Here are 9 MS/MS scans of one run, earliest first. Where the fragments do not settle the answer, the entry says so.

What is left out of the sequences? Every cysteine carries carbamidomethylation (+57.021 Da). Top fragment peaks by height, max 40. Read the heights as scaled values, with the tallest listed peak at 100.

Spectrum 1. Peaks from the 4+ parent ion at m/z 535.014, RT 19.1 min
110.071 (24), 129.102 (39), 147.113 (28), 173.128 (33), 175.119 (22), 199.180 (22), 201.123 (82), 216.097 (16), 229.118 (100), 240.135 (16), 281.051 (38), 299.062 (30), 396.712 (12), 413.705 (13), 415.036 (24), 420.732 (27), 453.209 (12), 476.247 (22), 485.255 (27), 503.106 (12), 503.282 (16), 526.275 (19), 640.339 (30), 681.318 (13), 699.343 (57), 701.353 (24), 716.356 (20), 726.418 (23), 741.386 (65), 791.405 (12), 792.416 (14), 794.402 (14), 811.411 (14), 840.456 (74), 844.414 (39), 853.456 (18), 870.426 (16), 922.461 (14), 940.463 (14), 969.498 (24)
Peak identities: no assignments
Potential peptides: no confident match
Precursor neutral mass: 2136.027 Da

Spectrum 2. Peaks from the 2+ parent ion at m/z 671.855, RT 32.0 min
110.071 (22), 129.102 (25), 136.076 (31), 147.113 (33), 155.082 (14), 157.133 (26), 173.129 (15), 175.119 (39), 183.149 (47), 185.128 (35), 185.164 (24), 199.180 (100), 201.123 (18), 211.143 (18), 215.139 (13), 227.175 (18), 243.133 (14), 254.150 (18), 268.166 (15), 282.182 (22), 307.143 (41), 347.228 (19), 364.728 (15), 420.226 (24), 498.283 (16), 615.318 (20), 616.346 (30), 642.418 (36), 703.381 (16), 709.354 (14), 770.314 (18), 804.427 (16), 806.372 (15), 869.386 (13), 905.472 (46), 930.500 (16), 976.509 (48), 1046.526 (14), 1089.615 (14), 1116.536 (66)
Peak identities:
175.119,y1
806.372,y7
615.318,y12^2
211.143,b2
282.182,b3
183.149,a2
136.076,immonium Y
Potential peptides:
#1 LPAAAIEGPAYNR (30%)
#2 LLAYALDYWSK (10%)
Another sequence also explains some of the peaks.
Precursor neutral mass: 1341.695 Da

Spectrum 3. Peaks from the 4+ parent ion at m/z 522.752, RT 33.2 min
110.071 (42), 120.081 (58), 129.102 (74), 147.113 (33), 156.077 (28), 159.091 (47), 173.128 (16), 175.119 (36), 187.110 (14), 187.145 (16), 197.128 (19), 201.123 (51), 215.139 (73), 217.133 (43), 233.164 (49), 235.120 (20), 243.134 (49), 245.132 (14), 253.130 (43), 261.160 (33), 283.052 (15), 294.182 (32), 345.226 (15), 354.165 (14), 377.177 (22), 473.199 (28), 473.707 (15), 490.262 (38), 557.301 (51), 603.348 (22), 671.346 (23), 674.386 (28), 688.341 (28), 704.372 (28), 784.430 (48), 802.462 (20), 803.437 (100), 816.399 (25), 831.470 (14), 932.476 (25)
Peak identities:
156.077,y1
253.130,y2
557.301,b5
235.120,y2-18
110.071,immonium H
120.081,immonium F
159.091,immonium W
Potential peptides:
#1 SKPFPWGDGNHTLFHNPH (30%)
Precursor neutral mass: 2086.979 Da

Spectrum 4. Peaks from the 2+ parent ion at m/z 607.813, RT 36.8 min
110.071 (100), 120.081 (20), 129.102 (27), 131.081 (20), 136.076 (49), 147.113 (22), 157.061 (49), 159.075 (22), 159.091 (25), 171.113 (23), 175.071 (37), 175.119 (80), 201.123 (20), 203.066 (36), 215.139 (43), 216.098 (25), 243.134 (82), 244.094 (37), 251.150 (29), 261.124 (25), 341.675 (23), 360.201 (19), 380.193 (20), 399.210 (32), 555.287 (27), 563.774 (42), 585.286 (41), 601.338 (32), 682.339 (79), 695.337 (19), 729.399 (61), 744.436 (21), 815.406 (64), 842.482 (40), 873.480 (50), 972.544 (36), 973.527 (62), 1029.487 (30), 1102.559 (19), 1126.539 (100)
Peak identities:
147.113,y1
555.287,y4
815.406,y6
171.113,b2
129.102,y1-18
120.081,immonium F
136.076,immonium Y
Potential peptides:
#1 LGTQPYFFNK (25%)
#2 LEM[+15.9949]LQ[-17.0265]QIANR (15%)
Another sequence also explains some of the peaks.
Precursor neutral mass: 1213.611 Da

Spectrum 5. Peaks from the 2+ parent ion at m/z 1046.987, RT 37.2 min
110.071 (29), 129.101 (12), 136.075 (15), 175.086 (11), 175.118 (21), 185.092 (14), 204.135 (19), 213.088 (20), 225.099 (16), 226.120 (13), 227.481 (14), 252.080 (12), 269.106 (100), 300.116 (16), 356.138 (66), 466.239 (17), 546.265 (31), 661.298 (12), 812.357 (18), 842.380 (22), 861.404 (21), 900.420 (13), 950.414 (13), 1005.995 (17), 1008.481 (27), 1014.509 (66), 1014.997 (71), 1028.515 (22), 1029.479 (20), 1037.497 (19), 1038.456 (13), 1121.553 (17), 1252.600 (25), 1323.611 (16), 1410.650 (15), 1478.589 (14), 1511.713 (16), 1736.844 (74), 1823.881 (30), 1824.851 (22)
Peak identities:
175.118,y1
546.265,y5
661.298,y6
861.404,y8
1008.481,y9
1121.553,y10
1252.600,y11
1323.611,y12
1410.650,y13
1511.713,y14
1736.844,y16
1823.881,y17
269.106,b2
356.138,b3
950.414,b18-18^2
1037.497,precursor-18^2
185.092,internal SP
225.099,internal HS
226.120,internal PQ
110.071,immonium H
Potential peptides:
#1 MHSPQTSAMLFTVDNEAGR as its M+1 isotope (99%)
Modified residues: none | Matched intensity: 57% | Backbone bonds with an ion: 12 of 18 | Protein's organism: Bos taurus | Precursor neutral mass: 2091.959 Da (M+1 peak)

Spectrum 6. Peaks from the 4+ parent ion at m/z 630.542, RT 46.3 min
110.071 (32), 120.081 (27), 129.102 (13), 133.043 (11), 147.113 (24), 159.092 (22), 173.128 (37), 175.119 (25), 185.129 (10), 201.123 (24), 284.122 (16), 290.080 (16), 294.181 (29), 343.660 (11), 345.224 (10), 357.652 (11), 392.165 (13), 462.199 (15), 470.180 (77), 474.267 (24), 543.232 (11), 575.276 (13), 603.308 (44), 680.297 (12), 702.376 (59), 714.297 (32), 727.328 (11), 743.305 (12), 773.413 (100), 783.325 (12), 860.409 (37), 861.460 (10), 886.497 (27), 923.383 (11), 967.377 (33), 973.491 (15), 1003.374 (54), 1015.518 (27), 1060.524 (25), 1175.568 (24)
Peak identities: no assignments
Potential peptides: unidentified
Precursor neutral mass: 2518.139 Da

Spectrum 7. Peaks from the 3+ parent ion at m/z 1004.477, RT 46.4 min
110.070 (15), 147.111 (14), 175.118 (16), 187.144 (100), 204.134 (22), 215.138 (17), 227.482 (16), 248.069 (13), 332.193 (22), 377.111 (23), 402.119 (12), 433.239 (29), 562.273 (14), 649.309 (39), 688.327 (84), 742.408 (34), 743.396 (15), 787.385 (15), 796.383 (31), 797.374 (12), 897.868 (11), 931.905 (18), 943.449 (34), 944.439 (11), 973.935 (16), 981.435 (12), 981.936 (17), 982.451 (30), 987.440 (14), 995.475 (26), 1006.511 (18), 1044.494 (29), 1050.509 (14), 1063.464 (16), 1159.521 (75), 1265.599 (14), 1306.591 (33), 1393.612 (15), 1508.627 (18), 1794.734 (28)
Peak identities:
147.111,y1
688.327,y5
787.385,y6
1050.509,y17^2
248.069,b2
377.111,b3
1265.599,b11
931.905,b16^2
981.435,b17^2
110.070,immonium H
981.936,b17^2 13C
Potential peptides:
#1 SCEINIHGQILHCDANVYVVPWEEK as its M+1 isotope (60%)
#2 SCEIN[+0.9840]IHGQILHCDANVYVVPWEEK (15%)
#3 SCEINIHGQILHCDAN[+0.9840]VYVVPWEEK (5%)
Precursor neutral mass: 3010.409 Da (M+1 peak)

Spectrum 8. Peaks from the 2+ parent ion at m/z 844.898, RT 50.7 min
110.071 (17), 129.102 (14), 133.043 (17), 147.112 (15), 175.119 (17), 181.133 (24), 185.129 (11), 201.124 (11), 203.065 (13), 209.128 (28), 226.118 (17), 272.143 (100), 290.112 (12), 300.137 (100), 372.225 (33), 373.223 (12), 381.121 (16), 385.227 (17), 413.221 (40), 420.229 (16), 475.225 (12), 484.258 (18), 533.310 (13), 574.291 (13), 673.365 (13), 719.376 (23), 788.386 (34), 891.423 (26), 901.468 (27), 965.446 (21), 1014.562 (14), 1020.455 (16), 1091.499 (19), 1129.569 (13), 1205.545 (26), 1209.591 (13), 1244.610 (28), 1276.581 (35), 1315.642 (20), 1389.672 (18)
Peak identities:
147.112,y1
420.229,y3
533.310,y4
719.376,y6
891.423,y8
1091.499,y10
1205.545,y11
1276.581,y12
1389.672,y13
300.137,b2
413.221,b3
484.258,b4
129.102,y1-18
272.143,a2
385.227,a3
185.129,internal LA
133.043,immonium C(cam)
Potential peptides:
#1 [+26.0157]-CLLANAEGDGELCIK (85%)
Modified residues: an acetaldehyde adduct on the N-terminus | Matched intensity: 55% | Backbone bonds with an ion: 9 of 14 | Precursor neutral mass: 1687.781 Da

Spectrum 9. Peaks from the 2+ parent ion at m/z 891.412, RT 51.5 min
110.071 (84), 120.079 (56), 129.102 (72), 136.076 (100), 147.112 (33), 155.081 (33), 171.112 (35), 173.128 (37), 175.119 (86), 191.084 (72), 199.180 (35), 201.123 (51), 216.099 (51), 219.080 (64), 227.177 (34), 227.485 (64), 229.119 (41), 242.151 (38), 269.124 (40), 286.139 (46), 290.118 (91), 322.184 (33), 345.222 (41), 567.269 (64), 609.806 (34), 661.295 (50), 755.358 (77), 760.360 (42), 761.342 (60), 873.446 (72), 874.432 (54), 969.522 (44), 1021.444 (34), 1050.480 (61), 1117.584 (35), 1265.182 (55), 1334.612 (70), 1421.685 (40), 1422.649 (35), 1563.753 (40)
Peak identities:
755.358,y6
1050.480,y9
1334.612,y12
1421.685,y13
1563.753,y15
219.080,b2
290.118,b3
761.342,b15^2
191.084,a2
216.099,internal ASG
110.071,immonium H
120.079,immonium F
Potential peptides:
#1 SMAASGNLGHTPFIDEL + a sodium ion in place of a proton (+21.982 Da) (site open) (40%)
Precursor neutral mass: 1780.809 Da

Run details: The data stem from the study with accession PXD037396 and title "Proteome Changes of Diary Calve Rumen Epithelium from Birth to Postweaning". Source organism: Bos taurus. Sample details: strain: Holstein; material: rumen epithelium. Cleavage enzyme: trypsin. Instrument and fragmentation method: Q Exactive HF, HCD.